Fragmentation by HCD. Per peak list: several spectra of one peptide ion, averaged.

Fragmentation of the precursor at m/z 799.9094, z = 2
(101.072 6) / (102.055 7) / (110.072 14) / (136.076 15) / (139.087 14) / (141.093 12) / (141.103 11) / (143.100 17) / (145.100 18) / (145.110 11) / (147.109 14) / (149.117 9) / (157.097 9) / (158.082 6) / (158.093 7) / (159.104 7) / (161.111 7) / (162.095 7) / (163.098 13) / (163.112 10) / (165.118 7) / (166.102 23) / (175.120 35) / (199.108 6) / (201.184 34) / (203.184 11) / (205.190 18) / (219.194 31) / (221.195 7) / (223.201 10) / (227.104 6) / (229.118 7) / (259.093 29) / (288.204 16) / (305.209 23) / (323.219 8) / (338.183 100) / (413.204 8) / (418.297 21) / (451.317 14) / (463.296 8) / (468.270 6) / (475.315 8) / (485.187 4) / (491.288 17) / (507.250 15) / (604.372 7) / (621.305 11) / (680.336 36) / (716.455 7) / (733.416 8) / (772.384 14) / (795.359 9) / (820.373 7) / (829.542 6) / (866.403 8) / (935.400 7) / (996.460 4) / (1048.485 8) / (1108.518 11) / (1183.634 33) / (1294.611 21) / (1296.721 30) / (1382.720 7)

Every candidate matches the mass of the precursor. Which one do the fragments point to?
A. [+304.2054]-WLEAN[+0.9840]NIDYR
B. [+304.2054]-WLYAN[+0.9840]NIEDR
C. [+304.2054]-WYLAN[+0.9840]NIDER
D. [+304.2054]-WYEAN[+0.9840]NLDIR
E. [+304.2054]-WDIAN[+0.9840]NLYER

Answer A: [+304.2054]-WLEAN[+0.9840]NIDYR. How many b and y ions does each candidate match? 9 for A, 4 for B, 3 for C, 4 for D and 3 for E.

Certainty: 95%
Explained peaks:
| m/z | ion |
|---|---|
| 102.055 | Imm-E |
| 136.076 | Imm-Y |
| 158.093 | y1-NH3 |
| 175.120 | y1 |
| 305.209 | tag ion |
| 338.183 | y2 |
| 463.296 | a1 |
| 491.288 | b1 |
| 604.372 | b2 |
| 680.336 | y5 |
| 733.416 | b3 |
| 795.359 | y6 |
| 866.403 | y7 |
| 1108.518 | y9 |